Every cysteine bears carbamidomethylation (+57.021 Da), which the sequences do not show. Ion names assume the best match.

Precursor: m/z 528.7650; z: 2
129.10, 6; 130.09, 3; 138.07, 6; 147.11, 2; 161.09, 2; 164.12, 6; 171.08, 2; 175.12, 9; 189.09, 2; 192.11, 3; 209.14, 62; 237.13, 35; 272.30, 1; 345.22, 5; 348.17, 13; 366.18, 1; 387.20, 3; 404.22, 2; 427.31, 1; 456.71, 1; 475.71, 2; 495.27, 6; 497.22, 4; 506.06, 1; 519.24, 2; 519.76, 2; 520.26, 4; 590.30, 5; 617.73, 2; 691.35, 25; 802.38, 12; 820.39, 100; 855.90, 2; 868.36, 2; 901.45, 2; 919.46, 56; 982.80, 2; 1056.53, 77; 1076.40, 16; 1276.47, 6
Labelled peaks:
ion	m/z
y1	175.12
a2	209.14
b2	237.13
b3-H2O	348.17
b3	366.18
y3-NH3	387.20
y3	404.22
prec-H2O^2+	519.76
y4	590.30
y5	691.35
y6-H2O	802.38
y6	820.39
y7-H2O	901.45
y7	919.46
prec	1056.53
Interpretation: HVETWTQR
Certainty: very high, 99%
Formula: C46H69N15O14 | Theoretical neutral mass: 1055.5148 Da | Matched intensity: 82% | Backbone bonds with an ion: 6 of 7 | Protein: Claudin-like apicomplexan microneme protein, putative (PF3D7_1030200, Q8IJA3) | Protein positions: 81-88 | Taxon: Plasmodium falciparum

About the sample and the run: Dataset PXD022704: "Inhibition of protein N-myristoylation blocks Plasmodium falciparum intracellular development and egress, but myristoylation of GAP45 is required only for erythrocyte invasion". Source species: Plasmodium falciparum 3D7. The study tests how inhibiting N-myristoyltransferase with IMP-1002 during schizogony affects protein myristoylation in synchronized blood-stage Plasmodium falciparum. Parasites were metabolically labelled with the myristic acid analogue YnMyr for 11 hours (34 to 45 hours post-invasion) in the presence of IMP-1002 or DMSO. Labelled proteins were click-tagged, enriched on neutravidin and quantified label-free, with 3 biological replicates each injected 3 times. Conditions of this sample: strain: 3D7; material: schizont-stage parasites (saponin-lysed infected erythrocytes); treatment: vehicle (DMSO); time: 11 hours labelling, 34 to 45 hours post-invasion; medium: RPMI 1640 with Albumax II; extract: YnMyr-labelled proteins, neutravidin enriched. Digestion: trypsin. Acquisition was done on Q Exactive.